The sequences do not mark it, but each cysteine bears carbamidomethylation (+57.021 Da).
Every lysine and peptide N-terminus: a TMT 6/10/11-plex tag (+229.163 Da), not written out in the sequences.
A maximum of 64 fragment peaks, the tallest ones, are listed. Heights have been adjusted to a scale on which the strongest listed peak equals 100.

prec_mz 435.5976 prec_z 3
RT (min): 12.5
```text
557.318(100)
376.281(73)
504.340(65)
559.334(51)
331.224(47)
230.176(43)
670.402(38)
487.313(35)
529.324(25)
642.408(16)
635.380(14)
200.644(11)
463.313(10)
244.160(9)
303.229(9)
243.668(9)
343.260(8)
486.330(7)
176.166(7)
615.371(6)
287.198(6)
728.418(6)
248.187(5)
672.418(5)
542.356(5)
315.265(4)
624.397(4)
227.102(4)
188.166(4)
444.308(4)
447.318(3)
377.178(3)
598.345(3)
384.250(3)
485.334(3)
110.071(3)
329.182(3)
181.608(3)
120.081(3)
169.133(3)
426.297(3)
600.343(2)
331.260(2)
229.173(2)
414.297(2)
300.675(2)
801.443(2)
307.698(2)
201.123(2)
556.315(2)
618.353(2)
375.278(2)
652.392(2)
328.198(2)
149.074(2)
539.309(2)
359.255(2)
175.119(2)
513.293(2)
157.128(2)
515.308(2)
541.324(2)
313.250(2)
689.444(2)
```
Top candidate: TPELMQK
Conf.: 95%
Other candidates: none
Mods: only the fixed ones
Monoisotopic mass: 1303.7576 Da
Share of listed intensity explained: 63%
Bonds covered: 5 of 6
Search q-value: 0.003
Source protein: Fumarate reductase flavoprotein subunit (frdA, P00363)
Neutral mass: 1303.771 Da
Stretches of unproven order: P2-E3
Assignments: 244.160 y2-NH3^2 | 303.229 a1 | 331.224 b1 | 359.255 y1-NH3 | 376.281 y1 | 486.330 y2-H2O | 487.313 y2-NH3 | 504.340 y2 | 529.324 a3 | 539.309 b3-H2O | 557.318 b3 | 618.353 y3-NH3 | 635.380 y3 | 642.408 a4 | 652.392 b4-H2O | 670.402 b4 | 801.443 b5

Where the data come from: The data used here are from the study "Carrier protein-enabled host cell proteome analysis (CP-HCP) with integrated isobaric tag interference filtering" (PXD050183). Sample organism: Escherichia coli. For digestion, trypsin was used. Data were collected with HCD fragmentation on Orbitrap Fusion.